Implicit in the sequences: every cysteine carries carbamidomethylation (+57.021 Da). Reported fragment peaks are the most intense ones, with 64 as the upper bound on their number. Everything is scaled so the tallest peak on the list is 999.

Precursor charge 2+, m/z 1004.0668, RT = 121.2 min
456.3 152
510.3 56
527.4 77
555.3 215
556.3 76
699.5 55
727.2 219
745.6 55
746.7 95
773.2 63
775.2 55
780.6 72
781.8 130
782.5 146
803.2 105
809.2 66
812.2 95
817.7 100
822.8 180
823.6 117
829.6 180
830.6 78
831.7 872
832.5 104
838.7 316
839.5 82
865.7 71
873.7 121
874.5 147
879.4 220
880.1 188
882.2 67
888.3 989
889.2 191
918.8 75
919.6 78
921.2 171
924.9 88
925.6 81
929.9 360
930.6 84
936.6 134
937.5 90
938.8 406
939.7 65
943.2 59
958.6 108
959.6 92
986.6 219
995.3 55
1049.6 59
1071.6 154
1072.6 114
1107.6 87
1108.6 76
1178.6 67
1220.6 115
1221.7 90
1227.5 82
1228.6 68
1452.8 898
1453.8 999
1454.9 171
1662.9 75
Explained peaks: 829.6 y7+, 958.6 y8+ +E, 1071.6 y9+ +L, 1452.8 y13+, 727.2 y13++, 812.2 y15++ +GI, 555.3 b6+, 780.6 b8+ +PQ, 936.6 b10+ +GV, 1049.6 b11+ +L, 1178.6 b12+ +E, 831.7 b16++, 888.3 b17++ +I, 938.8 b18++ +T, 919.6 b10-NH3+, 527.4 a6+, 556.3 b6+ isotope, 830.6 y7+ isotope, 937.5 b10+ isotope, 1072.6 y9+ isotope, 1453.8 y13+ isotope
Sequence: VAVDGIPQGVLERNNVITL, 0.99
Modifications: none; Explained intensity: 54%; Bonds covered: 9 of 18; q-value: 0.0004; Source protein: Beta-galactosidase (GLB1, P16278); Protein positions: 445-463; Organism: Homo sapiens; Precursor neutral mass: 2006.119 Da; Residues whose order the peaks leave open: V1-D4, G5-I6, P7-Q8, G9-V10, R13-V16

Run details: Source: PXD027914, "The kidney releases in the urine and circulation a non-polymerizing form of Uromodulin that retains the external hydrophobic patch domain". Sample from Homo sapiens. Recorded for this sample: method: Orbitrap Fusion Lumos, chymotrypsin digest, CID. For digestion, chymotrypsin was used. Fragmentation was carried out by CID. Low-resolution MS/MS; allow 0.5 m/z on fragment masses.